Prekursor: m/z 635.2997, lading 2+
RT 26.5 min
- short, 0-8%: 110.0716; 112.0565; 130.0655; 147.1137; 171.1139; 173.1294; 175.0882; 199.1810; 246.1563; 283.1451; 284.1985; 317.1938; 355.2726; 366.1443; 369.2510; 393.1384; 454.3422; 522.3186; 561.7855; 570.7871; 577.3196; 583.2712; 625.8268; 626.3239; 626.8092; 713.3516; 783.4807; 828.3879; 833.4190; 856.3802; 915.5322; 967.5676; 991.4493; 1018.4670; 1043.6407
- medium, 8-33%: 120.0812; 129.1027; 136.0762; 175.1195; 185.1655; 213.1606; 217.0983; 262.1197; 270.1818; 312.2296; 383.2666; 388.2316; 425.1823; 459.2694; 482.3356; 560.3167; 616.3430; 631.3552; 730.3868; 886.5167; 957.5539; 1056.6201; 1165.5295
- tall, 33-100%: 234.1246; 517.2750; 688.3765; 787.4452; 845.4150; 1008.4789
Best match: NFYDNVEAAAR
Confidence in the match: high
Modified residues: none
Chemical formula: C55H80N16O19
Theoretical neutral mass: 1268.5786 Da
Mass error: +4.9 ppm
Share of listed intensity explained: 46%
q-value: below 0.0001
Order not shown by the fragments: N1-F2
Assigned peaks: y9+ = 1008.48, a2+ = 234.12, y8+ = 845.42, y5+ = 517.28, y7+ = 730.39, imm. F = 120.08, imm. Y = 136.08, b2+ = 262.12, y4+ = 388.23, y1+ = 175.12, y6+ = 616.34, b3+ = 425.18, y8-NH3+ = 828.39, y3+ = 317.19, y9-NH3+ = 991.45, y2+ = 246.16
Likely also present: LVVAVVGATGAVGR (2+, m/z 634.89): b2+ = 213.16, b3+ = 312.23, b4+ = 383.27, y5+ = 459.27, b5+ = 482.34, y6+ = 560.32, y7+ = 631.36, y8+ = 688.38, y9+ = 787.45, y10+ = 886.52, y11+ = 957.55, y12+ = 1056.62

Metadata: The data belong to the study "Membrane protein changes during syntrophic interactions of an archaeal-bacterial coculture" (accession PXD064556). The study's record names Nitratidesulfovibrio vulgaris str. Hildenborough and Methanococcus maripaludis S2. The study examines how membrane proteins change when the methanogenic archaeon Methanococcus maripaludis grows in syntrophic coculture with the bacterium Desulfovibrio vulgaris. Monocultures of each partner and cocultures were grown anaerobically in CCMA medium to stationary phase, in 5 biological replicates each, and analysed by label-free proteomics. Conditions of this sample: material: whole cells; medium: CCMA medium, anaerobic, 37 °C; time: stationary phase. The protein sample was treated with trypsin for digestion. Setup: Orbitrap Exploris 480, HCD.